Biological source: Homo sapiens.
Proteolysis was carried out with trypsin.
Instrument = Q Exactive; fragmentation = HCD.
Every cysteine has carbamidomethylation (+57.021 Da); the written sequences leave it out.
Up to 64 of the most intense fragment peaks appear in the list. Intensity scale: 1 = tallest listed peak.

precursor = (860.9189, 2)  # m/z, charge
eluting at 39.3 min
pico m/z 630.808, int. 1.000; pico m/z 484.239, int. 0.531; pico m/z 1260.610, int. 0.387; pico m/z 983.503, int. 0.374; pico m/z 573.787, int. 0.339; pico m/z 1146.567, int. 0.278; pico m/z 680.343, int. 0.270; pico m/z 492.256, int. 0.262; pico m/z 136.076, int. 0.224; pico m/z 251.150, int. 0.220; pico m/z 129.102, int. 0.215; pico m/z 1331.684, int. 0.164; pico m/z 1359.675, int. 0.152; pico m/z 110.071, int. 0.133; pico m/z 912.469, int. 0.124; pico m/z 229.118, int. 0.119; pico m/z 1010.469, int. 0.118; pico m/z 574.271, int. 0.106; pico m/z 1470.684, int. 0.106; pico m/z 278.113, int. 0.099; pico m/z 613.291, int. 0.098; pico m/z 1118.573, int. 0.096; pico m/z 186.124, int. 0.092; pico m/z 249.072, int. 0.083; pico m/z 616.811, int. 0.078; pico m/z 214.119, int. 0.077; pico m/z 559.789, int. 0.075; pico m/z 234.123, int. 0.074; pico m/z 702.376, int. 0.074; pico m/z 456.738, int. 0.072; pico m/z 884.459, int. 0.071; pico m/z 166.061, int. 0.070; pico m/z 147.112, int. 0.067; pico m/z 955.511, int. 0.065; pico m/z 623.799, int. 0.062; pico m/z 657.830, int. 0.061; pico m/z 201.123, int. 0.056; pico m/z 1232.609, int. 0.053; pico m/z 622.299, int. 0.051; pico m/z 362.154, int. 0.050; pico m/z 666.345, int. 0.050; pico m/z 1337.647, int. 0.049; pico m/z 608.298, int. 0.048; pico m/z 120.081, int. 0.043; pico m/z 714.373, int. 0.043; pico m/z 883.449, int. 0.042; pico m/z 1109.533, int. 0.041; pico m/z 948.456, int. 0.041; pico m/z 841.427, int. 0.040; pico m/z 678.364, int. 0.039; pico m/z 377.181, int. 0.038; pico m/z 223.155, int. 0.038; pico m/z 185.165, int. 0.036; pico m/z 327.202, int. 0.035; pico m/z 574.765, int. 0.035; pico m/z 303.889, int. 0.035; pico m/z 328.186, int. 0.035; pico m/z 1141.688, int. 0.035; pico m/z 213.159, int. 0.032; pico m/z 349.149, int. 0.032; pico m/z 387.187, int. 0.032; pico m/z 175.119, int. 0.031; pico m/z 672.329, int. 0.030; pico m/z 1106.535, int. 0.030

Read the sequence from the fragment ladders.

With m/z 860.9189 and charge 2+, the precursor has a neutral mass of 1719.823 Da.

For the y series, read from the C-terminus and start from water plus a proton (19.018):
y2 249.072: +230.054 = maybe D + D
y3 362.154: +113.082 = L/I
y? 1470.684: +1108.530 = a stretch of undetermined residues
From the final y ion to the whole peptide (MH+): 250.15 = a mass that would fit H + L/I

The b series goes from the N-terminus, and its starting value is a proton (1.007):
b2 251.150: +250.143 = a mass that would fit H + L/I
b? 678.364: +427.214 = a stretch of undetermined residues
b? 841.427: +163.063 = Y
b? 912.469: +71.042 = A
b? 983.503: +71.034 = A
b? 1146.567: +163.064 = Y
b? 1260.610: +114.043 = N
b? 1359.675: +99.065 = V
From: last b ion; to: whole peptide (MH+ - H2O); difference: 343.14 = a stretch of undetermined residues

These steps get as far as {250.143}{427.214}YAAYNVL{230.054}, leaving the gaps open. Each L may be isoleucine.

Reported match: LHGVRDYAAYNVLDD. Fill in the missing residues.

250.143: LH, 250.143 by calculation
427.214: GVRD, 427.218 by calculation
230.054: DD, 230.054 by calculation
The peptide's calculated mass is 1719.822 Da.

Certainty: 99%
Peak annotations:
- Imm-H, 110.071
- Imm-Y, 136.076
- internal-VL-CO, 185.165
- internal-NV-CO, 186.124
- internal-LD-CO, 201.123
- internal-VL, 213.159
- internal-NV, 214.119
- a(2), 223.155
- internal-LD, 229.118
- y(2), 249.072
- b(2), 251.150
- internal-YN, 278.113
- internal-NVL, 327.202
- internal-VLD, 328.186
- internal-AYN, 349.149
- y(3), 362.154
- internal-YNV, 377.181
- b(8)(2+), 456.738
- b(9)(2+), 492.256
- b(10)(2+), 573.787
- b(11)-NH3(2+), 622.299
- b(11)(2+), 630.808
- b(6), 678.364
- b(12)(2+), 680.343
- b(7), 841.427
- b(8), 912.469
- a(9), 955.511
- b(9), 983.503
- a(10), 1118.573
- b(10), 1146.567
- a(11), 1232.609
- b(11), 1260.610
- a(12), 1331.684
- b(12), 1359.675
- y(13), 1470.684